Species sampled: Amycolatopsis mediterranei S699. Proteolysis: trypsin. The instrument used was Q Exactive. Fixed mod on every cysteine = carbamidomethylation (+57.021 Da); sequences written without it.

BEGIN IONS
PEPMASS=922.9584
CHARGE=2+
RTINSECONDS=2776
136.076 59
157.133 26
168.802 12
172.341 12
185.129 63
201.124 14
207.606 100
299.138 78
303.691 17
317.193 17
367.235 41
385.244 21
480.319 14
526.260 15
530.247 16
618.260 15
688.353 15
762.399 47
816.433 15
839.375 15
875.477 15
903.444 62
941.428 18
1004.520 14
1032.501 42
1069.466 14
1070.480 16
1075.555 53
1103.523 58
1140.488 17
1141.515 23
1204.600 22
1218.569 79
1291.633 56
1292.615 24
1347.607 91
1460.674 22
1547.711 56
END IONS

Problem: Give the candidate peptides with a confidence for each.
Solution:
  ALLSLEDAESQEELAAR - 90%

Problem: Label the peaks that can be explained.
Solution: 157.133 (a2+) | 185.129 (b2+) | 201.124 (internal LS) | 317.193 (y3+) | 367.235 (b4-H2O+) | 385.244 (b4+) | 480.319 (b5-H2O+) | 688.353 (y6+) | 816.433 (y7+) | 903.444 (y8+) | 1032.501 (y9+) | 1103.523 (y10+) | 1218.569 (y11+) | 1347.607 (y12+) | 1460.674 (y13+) | 1547.711 (y14+)
Likely interfering peptide: YYGGLSEAEISEAAGISK/2 at m/z 922.95, with 762.399 (y8+) | 875.477 (y9+) | 1004.520 (y10+) | 1075.555 (y11+) | 1204.600 (y12+) | 1291.633 (y13+)